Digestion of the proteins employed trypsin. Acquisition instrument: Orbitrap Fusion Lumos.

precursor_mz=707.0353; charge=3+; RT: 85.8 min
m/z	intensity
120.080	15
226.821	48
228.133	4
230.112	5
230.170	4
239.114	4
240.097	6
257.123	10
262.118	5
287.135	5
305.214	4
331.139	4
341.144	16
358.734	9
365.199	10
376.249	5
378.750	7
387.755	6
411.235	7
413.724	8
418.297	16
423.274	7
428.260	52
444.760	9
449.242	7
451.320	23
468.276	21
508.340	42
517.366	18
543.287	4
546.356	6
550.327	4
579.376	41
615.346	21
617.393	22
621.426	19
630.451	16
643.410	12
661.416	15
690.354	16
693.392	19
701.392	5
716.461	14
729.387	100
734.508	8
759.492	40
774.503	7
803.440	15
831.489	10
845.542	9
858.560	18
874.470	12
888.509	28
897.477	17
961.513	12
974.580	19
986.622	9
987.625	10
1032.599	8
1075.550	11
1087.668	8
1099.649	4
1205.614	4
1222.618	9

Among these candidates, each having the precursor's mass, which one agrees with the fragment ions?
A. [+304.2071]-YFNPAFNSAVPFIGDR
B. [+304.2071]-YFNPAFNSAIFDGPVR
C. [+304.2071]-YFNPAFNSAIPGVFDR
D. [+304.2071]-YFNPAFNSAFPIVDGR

[+304.2071]-YFNPAFNSAIFDGPVR, candidate B.

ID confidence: 0.99
Fragment ions:
b3	729.387
y4	428.260
b1	468.276
b2	615.346
b5	897.477
y6	690.354
F immonium	120.080
y7	803.440
y9	961.513
y8	874.470
y10	1075.550
y11	1222.618
y4-NH3	411.235
a3	701.392
whole tag	305.214
y5	543.287